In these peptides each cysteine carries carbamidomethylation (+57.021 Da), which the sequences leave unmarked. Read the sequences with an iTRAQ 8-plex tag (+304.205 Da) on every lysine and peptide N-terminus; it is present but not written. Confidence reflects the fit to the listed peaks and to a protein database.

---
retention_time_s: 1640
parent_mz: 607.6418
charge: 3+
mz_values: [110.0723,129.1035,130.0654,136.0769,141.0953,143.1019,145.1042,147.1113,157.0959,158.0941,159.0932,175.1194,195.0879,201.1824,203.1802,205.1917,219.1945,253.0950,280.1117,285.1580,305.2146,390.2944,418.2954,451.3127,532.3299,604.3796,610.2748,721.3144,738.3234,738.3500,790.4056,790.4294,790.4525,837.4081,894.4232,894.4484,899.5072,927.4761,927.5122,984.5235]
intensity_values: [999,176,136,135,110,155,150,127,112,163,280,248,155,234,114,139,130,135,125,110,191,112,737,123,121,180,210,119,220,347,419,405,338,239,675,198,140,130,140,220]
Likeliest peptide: LWADHGVQACFGR (99%)
PTMs: only the fixed ones; Elemental formula: C74[13C]7H121N24[15N]O21S; Error: -3.2 ppm; Explained intensity: 65%; Backbone bonds with an ion: 8 of 12; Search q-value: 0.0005; Species: Felis catus; Measured neutral mass: 1819.904 Da; Order taken from the database: A3-D4, A9-G12
What each peak is: 110.0723 [Imm-H], 418.2954 [b1], 894.4232 [y8], 790.4294 [b4], 159.0932 [Imm-W], 175.1194 [y1], 837.4081 [y7], 738.3234 [y6], 984.5235 [b6], 610.2748 [y5], 305.2146 [tag ion], 604.3796 [b2], 129.1035 [GV-CO internal], 158.0941 [y1-NH3], 195.0879 [HG internal], 899.5072 [a5], 927.5122 [b5], 253.0950 [DH internal], 721.3144 [y6-NH3], 157.0959 [GV internal], 390.2944 [a1], 285.1580 [GVQ internal]

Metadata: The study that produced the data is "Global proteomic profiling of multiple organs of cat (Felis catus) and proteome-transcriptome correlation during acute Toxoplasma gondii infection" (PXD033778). The material is from Felis catus. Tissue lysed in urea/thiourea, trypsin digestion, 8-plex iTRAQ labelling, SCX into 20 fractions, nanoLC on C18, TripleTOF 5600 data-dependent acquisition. Sample details: time: 7 days post-infection. The peptides result from digestion with trypsin. The peptides were measured on TripleTOF 5600.